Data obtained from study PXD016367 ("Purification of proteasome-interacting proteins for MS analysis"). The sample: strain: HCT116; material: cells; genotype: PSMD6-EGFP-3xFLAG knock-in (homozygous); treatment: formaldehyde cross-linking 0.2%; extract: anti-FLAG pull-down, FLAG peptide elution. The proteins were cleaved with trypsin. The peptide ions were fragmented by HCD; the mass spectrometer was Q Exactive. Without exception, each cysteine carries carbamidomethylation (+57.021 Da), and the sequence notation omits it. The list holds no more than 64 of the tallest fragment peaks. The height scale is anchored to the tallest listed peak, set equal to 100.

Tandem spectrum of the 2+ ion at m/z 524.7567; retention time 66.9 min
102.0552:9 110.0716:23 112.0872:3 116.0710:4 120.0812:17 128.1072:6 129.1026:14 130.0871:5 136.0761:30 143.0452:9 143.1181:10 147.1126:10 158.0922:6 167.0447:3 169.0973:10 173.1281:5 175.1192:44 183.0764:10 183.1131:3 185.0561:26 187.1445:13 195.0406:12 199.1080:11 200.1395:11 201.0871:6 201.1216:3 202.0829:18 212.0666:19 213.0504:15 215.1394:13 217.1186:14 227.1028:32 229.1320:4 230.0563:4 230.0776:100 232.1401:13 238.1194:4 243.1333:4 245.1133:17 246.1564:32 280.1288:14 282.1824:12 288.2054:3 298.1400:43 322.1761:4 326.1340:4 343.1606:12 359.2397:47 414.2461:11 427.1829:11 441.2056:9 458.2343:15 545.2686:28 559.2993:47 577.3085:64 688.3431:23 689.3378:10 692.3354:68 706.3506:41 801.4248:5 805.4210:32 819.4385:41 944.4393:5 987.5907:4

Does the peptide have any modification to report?
Yes. To be listed: dioxidation on W5.

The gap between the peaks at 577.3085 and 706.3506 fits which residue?
For a gap of 129.0421, the match is glutamate (E), with residue mass 129.0426.

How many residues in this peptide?
8 residues in total.

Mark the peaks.
175.1192 (y1) | 246.1564 (y2) | 359.2397 (y3) | 577.3085 (y4) | 706.3506 (y5) | 819.4385 (y6) | 230.0776 (b2) | 343.1606 (b3) | 158.0922 (y1-NH3) | 229.1320 (y2-NH3) | 559.2993 (y4-H2O) | 688.3431 (y5-H2O) | 801.4248 (y6-H2O) | 458.2343 (y7-H2O++) | 212.0666 (b2-H2O) | 213.0504 (b2-NH3) | 326.1340 (b3-NH3) | 202.0829 (a2) | 215.1394 (internal-LE-CO) | 243.1333 (internal-LE) | 102.0552 (Imm-E) | 112.0872 (Imm-R-NH3)

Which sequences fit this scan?
1) DNLEW(diox)LAR [0.90]

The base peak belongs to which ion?
m/z: 230.0776 | Ion: b2 | Description: the first 2 residues (DN), charge 1+

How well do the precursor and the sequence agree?
That is an error of +0.3 ppm, since the calculated m/z is 524.7565.

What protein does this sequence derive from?
26S proteasome non-ATPase regulatory subunit 1 (PSMD1, Q99460), residues 388 to 395.